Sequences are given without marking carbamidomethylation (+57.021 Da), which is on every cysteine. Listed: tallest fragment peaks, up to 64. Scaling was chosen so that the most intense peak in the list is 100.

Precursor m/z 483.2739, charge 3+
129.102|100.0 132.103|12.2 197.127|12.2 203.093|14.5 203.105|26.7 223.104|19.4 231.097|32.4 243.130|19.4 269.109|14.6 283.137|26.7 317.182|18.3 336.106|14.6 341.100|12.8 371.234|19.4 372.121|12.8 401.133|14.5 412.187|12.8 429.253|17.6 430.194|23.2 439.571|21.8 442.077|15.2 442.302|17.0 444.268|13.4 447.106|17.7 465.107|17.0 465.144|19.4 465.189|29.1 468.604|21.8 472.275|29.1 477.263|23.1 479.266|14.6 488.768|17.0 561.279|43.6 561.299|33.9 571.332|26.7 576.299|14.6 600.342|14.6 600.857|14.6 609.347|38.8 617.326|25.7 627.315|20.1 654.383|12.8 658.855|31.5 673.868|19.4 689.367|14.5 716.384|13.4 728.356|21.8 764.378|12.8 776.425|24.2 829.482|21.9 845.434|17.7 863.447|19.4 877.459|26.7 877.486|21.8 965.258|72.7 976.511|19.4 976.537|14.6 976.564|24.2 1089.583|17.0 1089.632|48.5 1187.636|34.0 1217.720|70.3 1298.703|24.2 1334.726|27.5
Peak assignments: 132.103 (y1 +L), 561.279 (y5), 776.425 (y7 +SK), 877.459 (y8 +T), 976.537 (y9 +V), 488.768 (y9 2+), 1089.632 (y10 +L), 1217.720 (y11 +K), 609.347 (y11 2+), 673.868 (y12 2+ +E), 231.097 (b2 +TE), 472.275 (b4 +KL), 444.268 (b8 2+), 658.855 (b12 2+), 243.130 (y2-H2O), 371.234 (y3-H2O), 600.342 (y11-H2O 2+), 600.857 (y11-NH3 2+), 654.383 (b6-H2O), 1298.703 (b12-H2O), 203.105 (a2), 477.263 (parent-H2O 3+), 317.182 (internal TSK), 430.194 (internal GDKE), 442.302 (internal KLVT)
Sequence: TEKLVTSKGDKEL, probability 99%
Precursor error: +4.8 ppm | From protein: Fibrinogen alpha chain (FGA, P02671) | Species: Homo sapiens | Observed mass: 1446.800 Da | Stretches of unproven order: S7-K8, G9-E12

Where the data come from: Source organism: Homo sapiens. Which protease was used? None; the peptides were measured undigested. Data were collected on Q Exactive Plus.